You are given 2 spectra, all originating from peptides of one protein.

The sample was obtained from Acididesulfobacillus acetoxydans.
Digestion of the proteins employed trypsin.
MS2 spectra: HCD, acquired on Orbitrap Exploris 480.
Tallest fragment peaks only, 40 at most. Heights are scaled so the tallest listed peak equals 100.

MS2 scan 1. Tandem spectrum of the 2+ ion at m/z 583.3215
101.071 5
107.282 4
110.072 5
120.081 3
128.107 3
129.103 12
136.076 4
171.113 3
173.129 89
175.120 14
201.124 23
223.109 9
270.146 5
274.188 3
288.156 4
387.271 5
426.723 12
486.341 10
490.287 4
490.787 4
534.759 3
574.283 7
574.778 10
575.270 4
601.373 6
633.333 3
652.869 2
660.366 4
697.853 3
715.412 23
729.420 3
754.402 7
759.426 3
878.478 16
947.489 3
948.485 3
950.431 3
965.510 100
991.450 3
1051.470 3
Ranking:
1. TVSYNDVLVR (confidence 0.99)
Assignments: Imm-Y 136.08, a2 173.13, y1 175.12, b2 201.12, b3-H2O 270.15, y2 274.19, b3 288.16, y3 387.27, y4 486.34, y5 601.37, y6 715.41, y7 878.48, y8-NH3 948.49, y8 965.51

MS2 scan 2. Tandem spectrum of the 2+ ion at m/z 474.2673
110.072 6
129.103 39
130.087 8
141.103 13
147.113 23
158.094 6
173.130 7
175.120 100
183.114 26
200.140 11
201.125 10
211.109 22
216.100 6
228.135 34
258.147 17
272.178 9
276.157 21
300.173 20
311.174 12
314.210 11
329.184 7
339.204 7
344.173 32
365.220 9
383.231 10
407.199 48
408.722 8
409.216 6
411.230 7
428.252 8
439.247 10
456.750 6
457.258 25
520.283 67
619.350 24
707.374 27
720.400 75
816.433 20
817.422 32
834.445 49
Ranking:
1. LNTVIMEK (confidence 0.99)
Assignments: y1-H2O 129.10, y1-NH3 130.09, y1 147.11, int TV-CO 173.13, int TV-H2O 183.11, a2 200.14, int TV 201.13, b2-NH3 211.11, int NT 216.10, b2 228.14, y2-H2O 258.15, y2 276.16, b3-H2O 311.17, int TVI 314.21, b3 329.18, y3 407.20, y7-H2O²⁺ 408.72, y7-NH3²⁺ 409.22, b4-NH3 411.23, b4 428.25, y4 520.28, y5 619.35, y6 720.40, y7-H2O 816.43, y7-NH3 817.42, y7 834.45

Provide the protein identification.
Phosphate propanoyltransferase (DEACI_1946, A0A8S0WGY3).

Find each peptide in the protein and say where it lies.
TVSYNDVLVR (167-176), LNTVIMEK (395-402).

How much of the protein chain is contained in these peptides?
18 out of 411 residues (4%).